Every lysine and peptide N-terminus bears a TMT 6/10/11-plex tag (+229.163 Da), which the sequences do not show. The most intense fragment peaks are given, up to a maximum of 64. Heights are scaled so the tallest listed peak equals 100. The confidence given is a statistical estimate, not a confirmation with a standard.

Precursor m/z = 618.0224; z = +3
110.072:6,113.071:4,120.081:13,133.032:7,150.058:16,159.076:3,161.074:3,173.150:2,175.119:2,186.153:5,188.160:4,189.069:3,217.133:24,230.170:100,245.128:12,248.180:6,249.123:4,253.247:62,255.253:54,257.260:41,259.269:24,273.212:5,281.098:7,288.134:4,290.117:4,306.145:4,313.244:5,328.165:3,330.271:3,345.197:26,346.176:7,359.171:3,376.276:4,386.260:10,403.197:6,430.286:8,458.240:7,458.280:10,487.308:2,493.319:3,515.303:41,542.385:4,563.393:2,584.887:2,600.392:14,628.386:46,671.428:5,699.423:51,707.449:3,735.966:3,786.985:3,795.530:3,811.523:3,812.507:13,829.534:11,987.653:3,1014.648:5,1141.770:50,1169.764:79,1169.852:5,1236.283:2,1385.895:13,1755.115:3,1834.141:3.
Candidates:
#1 DLGLAIKPFTGMM (99%)
Formula: C79[13C]8H144N16[15N]2O21S2
Theoretical neutral mass: 1851.0404 Da
Error: +2.7 ppm
Backbone bonds with an ion: 10 of 12
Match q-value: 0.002
Protein match: Poly [ADP-ribose] polymerase (KIW84_074439, A0A9D4VTX5)
Position in protein: 180-192
Organism: Pisum sativum
Specificity: one end was not made by the enzyme
Order taken from the database: P8-F9, T10-G11
Interpreted peaks: imm F 120.08 | y_1 150.06 | cleaved tag 230.17 | y_2 281.10 | int. FTG-H2O 288.13 | int. TGM 290.12 | int. FTG 306.15 | int. PFT-H2O 328.17 | b_1 345.20 | int. PFT 346.18 | int. PFTG 403.20 | a_2 430.29 | b_2 458.28 | a_3 487.31 | b_3 515.30 | int. AIK 542.39 | a_4 600.39 | b_4 628.39 | a_5 671.43 | b_5 699.42 | b_9²⁺ 707.45 | b_6 812.51 | a_7 1141.77 | b_7 1169.76

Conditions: The biological source of the sample is Lathyrus oleraceus subsp. oleraceus. Recorded for this sample: material: seed protein isolate. Digestion enzyme: trypsin. Run on Q Exactive.